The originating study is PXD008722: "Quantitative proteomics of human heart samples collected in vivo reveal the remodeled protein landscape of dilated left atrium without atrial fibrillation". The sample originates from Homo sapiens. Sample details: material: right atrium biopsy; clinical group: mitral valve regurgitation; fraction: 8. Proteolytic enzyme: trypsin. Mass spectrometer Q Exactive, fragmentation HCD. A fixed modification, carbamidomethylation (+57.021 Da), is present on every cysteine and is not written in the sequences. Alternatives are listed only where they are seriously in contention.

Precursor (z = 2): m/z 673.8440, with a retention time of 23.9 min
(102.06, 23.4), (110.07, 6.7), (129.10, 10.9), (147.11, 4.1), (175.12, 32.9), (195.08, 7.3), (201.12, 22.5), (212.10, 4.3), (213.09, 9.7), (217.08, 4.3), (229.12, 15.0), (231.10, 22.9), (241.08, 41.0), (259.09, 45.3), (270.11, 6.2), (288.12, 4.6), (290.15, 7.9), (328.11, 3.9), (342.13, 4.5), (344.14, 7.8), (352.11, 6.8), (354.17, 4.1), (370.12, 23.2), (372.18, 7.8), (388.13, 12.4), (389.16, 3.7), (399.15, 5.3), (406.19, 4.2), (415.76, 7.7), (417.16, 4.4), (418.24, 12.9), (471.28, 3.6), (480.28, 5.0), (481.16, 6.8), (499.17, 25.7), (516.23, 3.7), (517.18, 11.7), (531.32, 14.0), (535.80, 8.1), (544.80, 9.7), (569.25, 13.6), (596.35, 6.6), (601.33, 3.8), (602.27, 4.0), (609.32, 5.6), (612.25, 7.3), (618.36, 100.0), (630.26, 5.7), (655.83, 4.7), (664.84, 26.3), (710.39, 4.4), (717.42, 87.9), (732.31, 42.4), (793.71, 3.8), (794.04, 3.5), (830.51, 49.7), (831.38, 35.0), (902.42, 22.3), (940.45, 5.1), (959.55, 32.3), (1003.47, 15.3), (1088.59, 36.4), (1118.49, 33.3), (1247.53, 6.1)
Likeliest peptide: EEEELVSLKDR
Conf.: 99%
Mods: none | Theoretical neutral mass: 1345.6725 Da | Precursor error: +0.7 ppm | Share of listed intensity explained: 69% | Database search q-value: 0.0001 | Protein: Troponin T, cardiac muscle (TNNT2, P45379) | Location: 126-136 | Neutral mass: 1345.673 Da | Residues whose order the peaks leave open: none
Matched peaks:
102.06: a1
175.12: y1
201.12: SL internal
231.10: a2
241.08: b2-H2O
259.09: b2
290.15: y2
354.17: EEL-H2O internal
370.12: b3-H2O
372.18: EEL internal
388.13: b3
415.76: y7^2
418.24: y3
471.28: y8-H2O^2
480.28: y8^2
499.17: b4-H2O
517.18: b4
531.32: y4
535.80: y9-H2O^2
544.80: y9^2
601.33: y5-NH3
602.27: a5
609.32: y10^2
612.25: b5-H2O
618.36: y5
630.26: b5
664.84: precursor-H2O^2
717.42: y6
830.51: y7
959.55: y8
1088.59: y9